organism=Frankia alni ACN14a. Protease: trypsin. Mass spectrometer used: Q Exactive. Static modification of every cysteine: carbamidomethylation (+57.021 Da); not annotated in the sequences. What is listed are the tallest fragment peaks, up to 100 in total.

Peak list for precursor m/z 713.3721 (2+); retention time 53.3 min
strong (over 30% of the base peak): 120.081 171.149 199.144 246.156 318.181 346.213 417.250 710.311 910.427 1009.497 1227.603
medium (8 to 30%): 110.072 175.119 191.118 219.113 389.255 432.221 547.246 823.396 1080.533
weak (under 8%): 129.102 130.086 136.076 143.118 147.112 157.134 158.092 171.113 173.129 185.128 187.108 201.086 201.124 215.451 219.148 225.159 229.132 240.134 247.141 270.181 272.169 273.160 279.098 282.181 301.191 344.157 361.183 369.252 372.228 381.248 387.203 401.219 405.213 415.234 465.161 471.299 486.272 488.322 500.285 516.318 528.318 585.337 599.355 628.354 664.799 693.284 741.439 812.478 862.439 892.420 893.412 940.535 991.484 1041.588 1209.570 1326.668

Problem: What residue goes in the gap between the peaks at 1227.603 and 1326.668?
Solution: Spacing 99.065 -> valine (V), residue mass 99.068.

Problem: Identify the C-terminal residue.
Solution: Arginine (R)

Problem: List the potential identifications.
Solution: VVFAVSIYDADAR
Conf.: confident, 99%

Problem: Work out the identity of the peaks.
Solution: 910.427 = y8+, 246.156 = y2+, 171.149 = a2+, 199.144 = b2+, 1009.497 = y9+, 710.311 = y6+, 1227.603 = y11+, 346.213 = b3+, 417.250 = b4+, 120.081 = imm(F), 318.181 = int VFA, 219.113 = int FA, 1080.533 = y10+, 432.221 = y4+, 823.396 = y7+, 389.255 = a4+, 191.118 = int FA-CO, 175.119 = y1+, 547.246 = y5+, 201.124 = int SI, 136.076 = imm(Y), 187.108 = int VS, 361.183 = y3+, 173.129 = int SI-CO, 171.113 = int AV, 405.213 = int FAVS, 143.118 = int AV-CO, 892.420 = y8-H2O+, 158.092 = y1-NH3+, 516.318 = b5+, 693.284 = y6-NH3+, 488.322 = a5+, 465.161 = int YDAD, 229.132 = y2-NH3+, 344.157 = y3-NH3+, 1326.668 = y12+, 991.484 = y9-H2O+, 585.337 = b6-H2O+, 279.098 = int YD

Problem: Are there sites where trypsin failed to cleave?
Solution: No.

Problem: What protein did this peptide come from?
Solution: Tellurium resistance protein (FRAAL5064, Q0RFN7), residues 109 to 121.

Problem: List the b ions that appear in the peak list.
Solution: b2, b3, b4 and b5.

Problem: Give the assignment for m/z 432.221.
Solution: Peak at m/z 432.221, assigned y4+: the last 4 residues (ADAR), charge 1+.